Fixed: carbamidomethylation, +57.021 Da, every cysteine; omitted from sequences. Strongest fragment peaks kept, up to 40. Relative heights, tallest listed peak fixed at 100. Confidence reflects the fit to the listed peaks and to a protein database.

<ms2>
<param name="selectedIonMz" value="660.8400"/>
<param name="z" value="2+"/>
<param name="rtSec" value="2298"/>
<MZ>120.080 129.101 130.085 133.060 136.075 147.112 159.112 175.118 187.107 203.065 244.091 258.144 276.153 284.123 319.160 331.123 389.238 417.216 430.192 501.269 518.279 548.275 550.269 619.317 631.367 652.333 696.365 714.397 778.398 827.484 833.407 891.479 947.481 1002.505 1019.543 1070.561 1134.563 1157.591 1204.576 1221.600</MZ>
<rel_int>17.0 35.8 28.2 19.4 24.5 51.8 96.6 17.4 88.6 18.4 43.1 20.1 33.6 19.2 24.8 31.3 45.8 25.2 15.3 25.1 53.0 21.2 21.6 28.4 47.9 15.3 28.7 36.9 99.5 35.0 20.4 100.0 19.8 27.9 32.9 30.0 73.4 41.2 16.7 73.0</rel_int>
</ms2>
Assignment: VSDQLM(+15.99)LELEK
Certainty: 0.99
Modified residues: oxidation on M6
Chemical formula: C56H97N13O21S
Calculated mass: 1319.6643 Da
Precursor error: +0.9 ppm
Share of listed intensity explained: 78%
Order taken from the database: none
Peak assignments: 147.112 [y1], 276.153 [y2], 389.238 [y3], 518.279 [y4], 631.367 [y5], 778.398 [y6], 891.479 [y7], 1019.543 [y8], 1134.563 [y9], 1221.600 [y10], 187.107 [b2], 430.192 [b4], 129.101 [y1-18], 130.085 [y1-17], 258.144 [y2-18], 714.397 [y6-64], 827.484 [y7-64], 1002.505 [y8-17], 501.269 [y8-18^2], 1070.561 [y9-64], 1204.576 [y10-17], 284.123 [b3-18], 159.112 [a2], 203.065 [int. SD], 244.091 [int. DQ], 331.123 [int. SDQ]

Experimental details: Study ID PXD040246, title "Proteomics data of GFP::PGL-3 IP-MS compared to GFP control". Species sampled: Caenorhabditis elegans. Enzymatic digestion was performed using trypsin. Fragmentation was carried out by HCD, with Orbitrap Exploris 480 as the instrument.